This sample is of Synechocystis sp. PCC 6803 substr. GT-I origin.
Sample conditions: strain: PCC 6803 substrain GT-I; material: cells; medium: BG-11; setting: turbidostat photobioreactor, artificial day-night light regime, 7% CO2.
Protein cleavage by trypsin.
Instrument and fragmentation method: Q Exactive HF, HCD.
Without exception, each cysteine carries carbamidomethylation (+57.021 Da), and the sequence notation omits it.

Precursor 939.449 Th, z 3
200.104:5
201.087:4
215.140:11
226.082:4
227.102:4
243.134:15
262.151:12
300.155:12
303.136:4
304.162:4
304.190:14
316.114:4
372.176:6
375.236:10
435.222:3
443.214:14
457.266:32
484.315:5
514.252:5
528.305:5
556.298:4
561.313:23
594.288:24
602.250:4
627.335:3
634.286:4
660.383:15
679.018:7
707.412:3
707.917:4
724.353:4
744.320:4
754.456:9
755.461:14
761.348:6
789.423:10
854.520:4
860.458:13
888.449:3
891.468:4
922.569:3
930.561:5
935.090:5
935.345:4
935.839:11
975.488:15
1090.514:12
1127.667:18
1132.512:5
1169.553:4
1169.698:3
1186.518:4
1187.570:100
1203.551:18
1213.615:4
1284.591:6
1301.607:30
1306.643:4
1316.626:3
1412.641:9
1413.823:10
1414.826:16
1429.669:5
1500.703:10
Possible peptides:
* LEEALANFDEALAQNPDDAEVWLSR (confidence 99%)
Chemical formula: C123H186N32O44; Monoisotopic mass: 2815.3301 Da; Species: Synechocystis sp.; Order taken from the database: L1-E2, N7-F8, D9-E10, S24-R25
Matched peaks: {"int(AQ)": 200.104, "int(EA)": 201.087, "a2": 215.140, "b2": 243.134, "y2": 262.151, "int(AEV)": 300.155, "int(DEA)": 316.114, "b3": 372.176, "y3": 375.236, "b4": 443.214, "a5": 528.305, "b5": 556.298, "y4": 561.313, "y10++": 594.288, "b6": 627.335, "y5": 660.383, "b7-NH3": 724.353, "y6": 789.423, "y7": 860.458, "b8": 888.449, "y8": 975.488, "y9": 1090.514, "b10": 1132.512, "y10-H2O": 1169.553, "b11-NH3": 1186.518, "y10": 1187.570, "b11": 1203.551, "y11-NH3": 1284.591, "y11": 1301.607, "b12": 1316.626, "y12-NH3": 1412.641, "y12": 1429.669, "y13": 1500.703}